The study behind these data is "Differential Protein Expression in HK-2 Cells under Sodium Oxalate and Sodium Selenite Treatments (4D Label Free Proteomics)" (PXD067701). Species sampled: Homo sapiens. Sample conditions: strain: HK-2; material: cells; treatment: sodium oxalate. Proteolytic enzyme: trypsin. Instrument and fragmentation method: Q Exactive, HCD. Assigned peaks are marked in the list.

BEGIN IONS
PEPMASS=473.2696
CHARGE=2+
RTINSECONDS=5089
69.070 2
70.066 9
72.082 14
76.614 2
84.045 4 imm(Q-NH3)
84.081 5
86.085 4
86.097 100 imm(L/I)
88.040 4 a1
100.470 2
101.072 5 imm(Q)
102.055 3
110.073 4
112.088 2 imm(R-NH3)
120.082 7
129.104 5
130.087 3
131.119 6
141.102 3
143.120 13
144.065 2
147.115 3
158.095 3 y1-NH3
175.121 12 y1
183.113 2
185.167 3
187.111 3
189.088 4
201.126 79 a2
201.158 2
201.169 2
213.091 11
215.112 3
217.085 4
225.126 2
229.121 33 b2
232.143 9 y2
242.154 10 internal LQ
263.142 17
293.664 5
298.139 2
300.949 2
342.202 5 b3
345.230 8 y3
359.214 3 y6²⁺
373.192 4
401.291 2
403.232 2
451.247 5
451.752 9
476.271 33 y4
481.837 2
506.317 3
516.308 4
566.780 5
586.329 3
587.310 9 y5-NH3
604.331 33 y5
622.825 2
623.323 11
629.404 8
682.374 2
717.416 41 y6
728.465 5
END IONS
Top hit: DILQMLGR
Estimated probability: 0.99
Modified residues: none; Mass error: +14.1 ppm; Matched intensity: 64%; Observed mass: 944.525 Da; Specificity: one end was not made by the enzyme; Residues the ladder does not order: D1-I2